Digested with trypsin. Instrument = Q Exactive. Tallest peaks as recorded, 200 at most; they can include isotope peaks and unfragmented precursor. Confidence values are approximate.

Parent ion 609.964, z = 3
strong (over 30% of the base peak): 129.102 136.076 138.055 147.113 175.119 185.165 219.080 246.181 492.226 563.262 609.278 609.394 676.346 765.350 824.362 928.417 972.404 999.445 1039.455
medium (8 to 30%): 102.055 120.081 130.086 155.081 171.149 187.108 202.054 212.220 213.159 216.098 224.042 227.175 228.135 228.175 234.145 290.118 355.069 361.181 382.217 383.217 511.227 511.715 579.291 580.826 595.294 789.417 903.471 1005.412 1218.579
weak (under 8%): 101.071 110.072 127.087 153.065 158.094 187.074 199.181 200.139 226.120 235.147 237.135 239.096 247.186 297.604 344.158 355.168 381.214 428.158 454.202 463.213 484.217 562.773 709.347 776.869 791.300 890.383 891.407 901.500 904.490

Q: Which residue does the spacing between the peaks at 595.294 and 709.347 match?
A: Observed 114.053, residue mass 114.043, matched to asparagine (N).

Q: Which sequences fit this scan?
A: ATREHNDTNILAMGER (99%)

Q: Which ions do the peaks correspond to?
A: 175.119 is y1, 361.181 is y3, 492.226 is y4, 563.262 is y5, 676.346 is y6, 789.417 is y7, 903.471 is y8, 595.294 is b5, 709.347 is b6, 355.168 is b6(2+), 824.362 is b7, 463.213 is b8(2+), 1039.455 is b9, 158.094 is y1-NH3, 344.158 is y3-NH3, 155.081 is b2-H2O, 454.202 is b8-H2O(2+), 511.227 is b9-H2O(2+), 511.715 is b9-NH3(2+), 102.055 is imm E, 110.072 is imm H

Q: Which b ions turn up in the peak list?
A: b5, b6, b7, b8 and b9.

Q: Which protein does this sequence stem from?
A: Putative sugar phosphate isomerase YwlF (ywlF, P39156), residues 95 to 110.

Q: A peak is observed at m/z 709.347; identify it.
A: m/z 709.347 is due to b6, that is, the first 6 residues (ATREHN), charge 1+.

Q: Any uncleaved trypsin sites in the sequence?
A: 1 found, after R3.